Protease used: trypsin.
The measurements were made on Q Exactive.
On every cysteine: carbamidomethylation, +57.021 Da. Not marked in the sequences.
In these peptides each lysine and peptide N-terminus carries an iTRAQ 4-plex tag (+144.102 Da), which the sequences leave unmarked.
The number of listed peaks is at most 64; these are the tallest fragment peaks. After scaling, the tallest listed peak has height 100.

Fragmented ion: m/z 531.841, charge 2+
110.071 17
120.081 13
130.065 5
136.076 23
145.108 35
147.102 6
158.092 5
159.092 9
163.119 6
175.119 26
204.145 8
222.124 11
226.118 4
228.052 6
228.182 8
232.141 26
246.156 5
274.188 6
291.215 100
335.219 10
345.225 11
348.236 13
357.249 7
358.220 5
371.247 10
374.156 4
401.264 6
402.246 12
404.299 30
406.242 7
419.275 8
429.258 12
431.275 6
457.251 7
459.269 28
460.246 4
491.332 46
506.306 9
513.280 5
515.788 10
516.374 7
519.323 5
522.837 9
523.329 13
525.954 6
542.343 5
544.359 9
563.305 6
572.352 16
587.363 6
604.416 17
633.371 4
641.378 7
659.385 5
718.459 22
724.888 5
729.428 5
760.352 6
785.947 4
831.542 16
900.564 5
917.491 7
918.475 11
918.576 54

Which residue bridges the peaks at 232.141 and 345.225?
The gap amounts to 113.084; the matching residue is leucine or isoleucine (L/I) at residue mass 113.084.

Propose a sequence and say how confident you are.
#1 SLNLSLK, firm, 99%

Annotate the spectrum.
y1 291.215
y2 404.299
y3 491.332
y4 604.416
y5 718.459
y6 831.542
b1 232.141
b2 345.225
b3 459.269
b4 572.352
b5 659.385
y1-17 274.188
b5-18 641.378
a1 204.145
a3 431.275
a4 544.359
p-18(2+) 522.837
p-17(2+) 523.329
tag ion 145.108

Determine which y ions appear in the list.
y1, y2, y3, y4, y5 and y6.

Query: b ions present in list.
b1, b2, b3, b4 and b5.

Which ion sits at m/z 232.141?
m/z 232.141 = b1; the first residue (S), charge 1+.